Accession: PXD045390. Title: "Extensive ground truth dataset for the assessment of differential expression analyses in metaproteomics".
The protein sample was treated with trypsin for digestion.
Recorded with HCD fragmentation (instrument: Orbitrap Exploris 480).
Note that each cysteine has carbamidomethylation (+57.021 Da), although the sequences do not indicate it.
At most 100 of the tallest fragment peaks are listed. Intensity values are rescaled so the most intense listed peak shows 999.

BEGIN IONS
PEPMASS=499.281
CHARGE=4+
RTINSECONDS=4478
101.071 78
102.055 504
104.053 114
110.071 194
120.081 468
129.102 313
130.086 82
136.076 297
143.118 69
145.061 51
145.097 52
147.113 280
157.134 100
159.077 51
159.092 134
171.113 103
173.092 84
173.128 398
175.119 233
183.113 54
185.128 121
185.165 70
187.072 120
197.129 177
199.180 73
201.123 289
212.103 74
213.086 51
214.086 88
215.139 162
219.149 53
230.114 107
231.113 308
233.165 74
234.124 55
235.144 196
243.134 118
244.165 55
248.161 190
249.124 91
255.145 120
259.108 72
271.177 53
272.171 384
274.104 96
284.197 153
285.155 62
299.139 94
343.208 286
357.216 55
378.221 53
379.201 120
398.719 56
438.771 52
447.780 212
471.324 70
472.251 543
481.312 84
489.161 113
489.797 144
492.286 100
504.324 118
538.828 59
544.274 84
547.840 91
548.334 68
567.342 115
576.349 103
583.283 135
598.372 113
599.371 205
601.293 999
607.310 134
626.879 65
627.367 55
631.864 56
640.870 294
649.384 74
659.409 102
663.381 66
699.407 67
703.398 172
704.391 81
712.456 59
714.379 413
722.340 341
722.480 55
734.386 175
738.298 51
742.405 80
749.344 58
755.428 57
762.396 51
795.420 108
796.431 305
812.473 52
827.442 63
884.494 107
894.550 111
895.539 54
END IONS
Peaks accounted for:
ion	m/z
E immonium	102.055
y1	175.119
y2-NH3	255.145
y2	272.171
int. SGE	274.104
int. VAL	284.197
y3	343.208
int. ALTA	357.216
b9-H2O 2+	438.771
b9 2+	447.780
y4	472.251
b10 2+	504.324
b11-H2O 2+	538.828
b11 2+	547.840
b12-H2O 2+	567.342
b12 2+	576.349
y5-H2O	583.283
y5	601.293
b13-H2O 2+	631.864
b13 2+	640.870
y6	714.379
b9	894.550
Leading candidate: KGRPVALTALSGEIEEAPR
Probability correct: 99%
Elemental formula: C86H148N26O28 | Monoisotopic mass: 1993.0956 Da | Matched intensity: 36% | Backbone bonds with an ion: 10 of 18 | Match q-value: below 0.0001
Looks chimeric with: EFDDLMTK [z=2] - y1 147.113, y2 248.161, y3 379.201, y4 492.286, y5 607.310, y6 722.340